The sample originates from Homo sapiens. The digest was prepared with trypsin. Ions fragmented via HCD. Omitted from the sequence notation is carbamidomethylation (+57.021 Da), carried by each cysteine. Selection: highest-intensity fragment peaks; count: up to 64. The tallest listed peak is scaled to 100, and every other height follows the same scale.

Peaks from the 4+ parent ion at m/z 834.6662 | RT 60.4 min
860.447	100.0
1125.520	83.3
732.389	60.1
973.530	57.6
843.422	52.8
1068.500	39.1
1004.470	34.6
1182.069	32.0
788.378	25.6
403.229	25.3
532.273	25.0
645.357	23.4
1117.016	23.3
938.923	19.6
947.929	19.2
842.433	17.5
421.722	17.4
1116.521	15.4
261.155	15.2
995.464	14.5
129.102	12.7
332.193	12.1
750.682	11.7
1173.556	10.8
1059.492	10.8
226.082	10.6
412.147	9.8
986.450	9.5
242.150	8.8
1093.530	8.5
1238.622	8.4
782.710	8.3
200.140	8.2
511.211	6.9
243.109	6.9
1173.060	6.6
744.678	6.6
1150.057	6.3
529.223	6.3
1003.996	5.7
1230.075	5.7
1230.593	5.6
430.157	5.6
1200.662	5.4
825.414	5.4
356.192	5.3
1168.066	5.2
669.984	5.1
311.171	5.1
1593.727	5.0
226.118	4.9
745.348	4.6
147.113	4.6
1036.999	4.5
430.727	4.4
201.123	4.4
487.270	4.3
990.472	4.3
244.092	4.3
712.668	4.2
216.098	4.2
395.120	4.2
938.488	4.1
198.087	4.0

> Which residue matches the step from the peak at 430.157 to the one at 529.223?
gap=99.066; residue=valine (V); residue mass=99.068

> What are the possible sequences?
ENGEVKPYSIEM[+15.9949]SREELQNLIQSLEAANK
Chance of being right: 99%

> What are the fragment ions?
129.102,y(1)-H2O
147.113,y(1)
201.123,int(SI)
216.098,a(2)
226.082,b(2)-H2O
242.150,int(LQ)
243.109,int(QN)
244.092,b(2)
261.155,y(2)
332.193,y(3)
356.192,int(LQN)
403.229,y(4)
412.147,b(4)-H2O
421.722,y(8)-H2O²⁺
430.157,b(4)
430.727,y(8)²⁺
487.270,y(9)²⁺
511.211,b(5)-H2O
529.223,b(5)
532.273,y(5)
645.357,y(6)
669.984,b(17)³⁺
712.668,b(18)³⁺
732.389,y(7)
750.682,b(19)³⁺
788.378,b(20)³⁺
842.433,y(8)-H2O
843.422,y(8)-NH3
860.447,y(8)
938.923,b(16)-H2O²⁺
947.929,b(16)²⁺
973.530,y(9)
986.450,b(9)-H2O
995.464,b(17)-H2O²⁺
1004.470,b(9)
1059.492,b(18)-H2O²⁺
1068.500,b(18)²⁺
1116.521,b(19)-H2O²⁺
1117.016,b(19)-NH3²⁺
1125.520,b(19)²⁺
1173.060,b(20)-H2O²⁺
1173.556,b(20)-NH3²⁺
1182.069,b(20)²⁺
1200.662,y(11)

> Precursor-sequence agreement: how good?
theoretical_mz=834.6661; error=+0.2 ppm.

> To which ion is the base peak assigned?
The ion observed at m/z 860.447 is y(8). It represents the last 8 residues (QSLEAANK), charge 1+.

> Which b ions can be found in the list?
b2, b4, b5, b9, b16, b17, b18, b19 and b20.